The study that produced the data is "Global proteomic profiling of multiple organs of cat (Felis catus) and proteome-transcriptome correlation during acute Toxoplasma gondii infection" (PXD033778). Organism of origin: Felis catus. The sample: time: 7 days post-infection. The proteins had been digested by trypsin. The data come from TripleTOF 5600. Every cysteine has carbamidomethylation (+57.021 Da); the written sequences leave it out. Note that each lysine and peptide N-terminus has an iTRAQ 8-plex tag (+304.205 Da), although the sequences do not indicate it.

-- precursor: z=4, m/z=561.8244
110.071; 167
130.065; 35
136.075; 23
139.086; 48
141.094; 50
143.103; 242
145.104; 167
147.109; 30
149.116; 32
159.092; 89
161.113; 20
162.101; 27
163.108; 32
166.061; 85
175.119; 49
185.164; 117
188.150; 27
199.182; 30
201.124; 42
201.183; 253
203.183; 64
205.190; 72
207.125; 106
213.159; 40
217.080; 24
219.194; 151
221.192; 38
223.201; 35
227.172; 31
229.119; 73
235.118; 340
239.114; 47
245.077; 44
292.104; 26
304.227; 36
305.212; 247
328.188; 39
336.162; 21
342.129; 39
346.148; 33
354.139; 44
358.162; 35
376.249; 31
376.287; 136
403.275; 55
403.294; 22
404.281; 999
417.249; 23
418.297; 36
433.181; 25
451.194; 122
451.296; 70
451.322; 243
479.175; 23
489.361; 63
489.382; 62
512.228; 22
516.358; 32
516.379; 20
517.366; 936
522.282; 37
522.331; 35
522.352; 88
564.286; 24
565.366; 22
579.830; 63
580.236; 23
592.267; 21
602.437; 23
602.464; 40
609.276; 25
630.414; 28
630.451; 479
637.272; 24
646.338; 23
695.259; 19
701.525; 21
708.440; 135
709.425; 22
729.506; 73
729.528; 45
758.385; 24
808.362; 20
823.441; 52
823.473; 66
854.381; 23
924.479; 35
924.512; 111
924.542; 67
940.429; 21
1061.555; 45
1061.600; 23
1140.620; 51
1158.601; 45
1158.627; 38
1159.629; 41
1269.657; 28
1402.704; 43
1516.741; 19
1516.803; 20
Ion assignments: 451.322 = y1 +K | 522.352 = y2 +A | 708.440 = y3 +W | 823.473 = y4 +D | 924.512 = y5 +T | 1061.555 = y6 +H | 1158.627 = y7 +P | 1402.704 = y9 +DE | 758.385 = y10++ +I | 404.281 = b1 +V | 517.366 = b2 +L | 630.451 = b3 +L | 729.528 = b4 +V | 522.282 = y6-H2O++ | 1140.620 = y7-H2O | 1269.657 = y8-H2O | 376.287 = a1 | 489.361 = a2 | 602.464 = a3 | 701.525 = a4 | 185.164 = internal LV-CO | 201.124 = internal ID-CO | 207.125 = internal PH-CO | 213.159 = internal LV | 229.119 = internal ID | 235.118 = internal PH | 239.114 = internal HT | 245.077 = internal DE | 328.188 = internal VID | 342.129 = internal DEP | 354.139 = internal HTD | 358.162 = internal IDE | 451.194 = internal PHTD | 637.272 = internal PHTDW | 110.071 = imm. H | 159.092 = imm. W | 305.212 = intact tag | 1159.629 = y7 isotope
Top hit: VLLVIDEPHTDWAK
Reliability: 99%
Monoisotopic mass: 2243.2775 Da
Precursor error: -4.0 ppm
Matched intensity: 65%
Cleavages seen: 12 of 13
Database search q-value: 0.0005
Protein's organism: Felis catus
Order not fixed by the main ion series: D6-E7